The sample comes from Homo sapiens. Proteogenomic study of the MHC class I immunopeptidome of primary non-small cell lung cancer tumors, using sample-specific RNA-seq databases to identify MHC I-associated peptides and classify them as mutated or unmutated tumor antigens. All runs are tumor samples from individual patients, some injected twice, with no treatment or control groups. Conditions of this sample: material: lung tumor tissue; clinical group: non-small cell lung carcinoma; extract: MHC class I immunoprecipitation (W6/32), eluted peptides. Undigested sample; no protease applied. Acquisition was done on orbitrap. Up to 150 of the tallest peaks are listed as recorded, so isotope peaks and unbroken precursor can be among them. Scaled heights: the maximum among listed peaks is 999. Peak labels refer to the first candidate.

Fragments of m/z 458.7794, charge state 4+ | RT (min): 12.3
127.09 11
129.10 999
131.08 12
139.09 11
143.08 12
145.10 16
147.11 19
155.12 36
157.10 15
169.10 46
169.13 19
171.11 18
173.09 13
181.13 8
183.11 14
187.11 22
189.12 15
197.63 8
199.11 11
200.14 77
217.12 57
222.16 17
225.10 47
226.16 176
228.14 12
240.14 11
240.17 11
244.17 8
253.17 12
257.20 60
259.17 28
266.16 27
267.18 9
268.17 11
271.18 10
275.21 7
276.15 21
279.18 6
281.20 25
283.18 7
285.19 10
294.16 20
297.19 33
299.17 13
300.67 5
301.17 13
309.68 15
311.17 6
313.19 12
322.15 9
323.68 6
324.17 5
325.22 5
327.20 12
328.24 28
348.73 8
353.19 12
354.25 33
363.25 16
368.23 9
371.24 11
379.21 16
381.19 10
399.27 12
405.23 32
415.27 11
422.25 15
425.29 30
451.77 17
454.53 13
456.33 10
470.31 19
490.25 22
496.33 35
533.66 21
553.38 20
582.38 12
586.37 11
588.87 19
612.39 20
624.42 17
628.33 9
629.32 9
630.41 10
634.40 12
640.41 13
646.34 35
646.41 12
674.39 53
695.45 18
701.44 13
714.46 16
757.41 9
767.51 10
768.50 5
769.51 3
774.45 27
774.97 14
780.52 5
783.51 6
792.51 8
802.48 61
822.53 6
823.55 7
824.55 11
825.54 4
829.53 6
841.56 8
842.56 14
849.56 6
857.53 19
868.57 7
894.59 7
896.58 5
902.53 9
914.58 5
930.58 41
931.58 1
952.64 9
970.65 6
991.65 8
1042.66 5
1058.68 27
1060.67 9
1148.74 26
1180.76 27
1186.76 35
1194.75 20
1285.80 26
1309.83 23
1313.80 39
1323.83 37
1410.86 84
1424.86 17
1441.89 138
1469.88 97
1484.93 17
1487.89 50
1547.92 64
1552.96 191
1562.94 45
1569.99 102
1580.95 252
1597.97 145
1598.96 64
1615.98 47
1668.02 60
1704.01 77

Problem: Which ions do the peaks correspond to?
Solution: b2-NH3 (169.10), y2-H2O (199.11), y2 (217.12), a3 (257.20), b3-H2O (267.18), y7+++ (268.17), b3 (285.19), GVH internal (294.16), b6++ (323.68), VHS internal (324.17), SHK internal (353.19), IRT internal (371.24), b7-NH3++ (379.21), GVHS internal (381.19), b4-NH3 (405.23), b4 (422.25), b8++ (451.77), p-NH3++++ (454.53), HSHK internal (490.25), b6-H2O (628.33), b6-NH3 (629.32), b6 (646.34), y6 (674.39), b12++ (714.46), b7-NH3 (757.41), b7 (774.45), y7 (802.48), b8 (902.53), y8 (930.58), y8 isotope (931.58), y9 (1058.68), y10 (1186.76), y11 (1323.83), y12 (1410.86), y13 (1547.92), b14-H2O (1597.97), b14-H2O isotope (1598.96), b14 (1615.98), y15 (1704.01)

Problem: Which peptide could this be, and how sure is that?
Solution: KGVHSHKKKKIRTSPT - 99%

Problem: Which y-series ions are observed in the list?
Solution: y2, y6, y7, y8, y9, y10, y11, y12, y13 and y15.

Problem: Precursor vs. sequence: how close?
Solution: Against the calculated m/z of 458.7799, the error is -1.1 ppm.

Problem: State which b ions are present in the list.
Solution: b3, b4, b6, b7, b8, b12 and b14.

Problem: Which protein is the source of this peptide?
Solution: Large ribosomal subunit protein uL23 (RPL23A, P62750), residues 30 to 45.